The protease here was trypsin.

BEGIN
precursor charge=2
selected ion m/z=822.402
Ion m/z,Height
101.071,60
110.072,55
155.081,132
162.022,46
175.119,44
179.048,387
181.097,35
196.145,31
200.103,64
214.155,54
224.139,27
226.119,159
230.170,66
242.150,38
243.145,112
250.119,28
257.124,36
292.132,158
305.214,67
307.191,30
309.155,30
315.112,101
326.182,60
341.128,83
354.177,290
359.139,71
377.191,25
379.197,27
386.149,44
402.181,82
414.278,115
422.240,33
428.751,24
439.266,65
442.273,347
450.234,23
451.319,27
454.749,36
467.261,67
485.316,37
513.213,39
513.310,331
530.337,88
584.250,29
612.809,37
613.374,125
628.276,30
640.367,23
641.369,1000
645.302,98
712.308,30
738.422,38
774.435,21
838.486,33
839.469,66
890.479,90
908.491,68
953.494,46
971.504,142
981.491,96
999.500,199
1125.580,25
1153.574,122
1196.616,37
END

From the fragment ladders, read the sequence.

The precursor ion at m/z 822.402 carries charge 2+, so its neutral mass is 1642.789 Da.

Start at 19.018 (water plus a proton) and follow the y series from the C-terminus:
y1 179.048: +160.030 = C(+57.02)
y2 292.132: +113.084 = L/I
y 645.302: +353.170 = a gap (residues unknown)
What remains between the final y ion and the whole peptide (MH+)? 998.49 = a gap (residues unknown)

From a start of one proton (1.007), the b ions read from the N-terminal end:
b1 442.273: +441.266 = H with the terminal +304.21
b2 513.310: +71.037 = A
b3 641.369: +128.059 = Q
b4 738.422: +97.053 = P
b5 839.469: +101.047 = T
b6 999.500: +160.031 = C(+57.02)
b8 1153.574: +154.074 = maybe G + P; order not shown

The complement of y 292.132 lies 199.10 from b 1153.574: maybe A + Q; order not shown

Reading, N- to C-terminus: [TMTpro]-HAQPTC[Carbamidomethyl](154.074 Da)(199.10 Da)LC[Carbamidomethyl] (unresolved stretches are given as masses). Each L may be isoleucine.

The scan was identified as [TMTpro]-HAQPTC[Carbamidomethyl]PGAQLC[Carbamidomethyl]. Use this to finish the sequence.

154.074 = PG (calculated 154.074)
199.10 = AQ (calculated 199.096)
Total: 1642.788 Da calculated, 1642.789 Da from the precursor.

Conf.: very high
Interpreted peaks:
641.369,b3
179.048,y1
442.273,b1
513.310,b2
354.177,internal PGAQ
999.500,b6
226.119,internal QP
292.132,y2
971.504,a6
155.081,internal PG
613.374,a3
1153.574,b8
414.278,a1
315.112,internal C[Carbamidomethyl]PG
645.302,y6
981.491,b6-H2O
341.128,internal PTC[Carbamidomethyl]-H2O
402.181,y3-H2O
359.139,internal PTC[Carbamidomethyl]
467.261,internal PGAQL
305.214,tag ion
839.469,b5
200.103,internal AQ
101.071,immonium Q
110.072,immonium H
214.155,internal QL-CO
386.149,internal C[Carbamidomethyl]PGA
513.213,internal PTC[Carbamidomethyl]PG
242.150,internal QL
738.422,b4
612.809,b9 2+
485.316,a2
257.124,internal GAQ
628.276,y6-NH3
584.250,internal PTC[Carbamidomethyl]PGA
1125.580,a8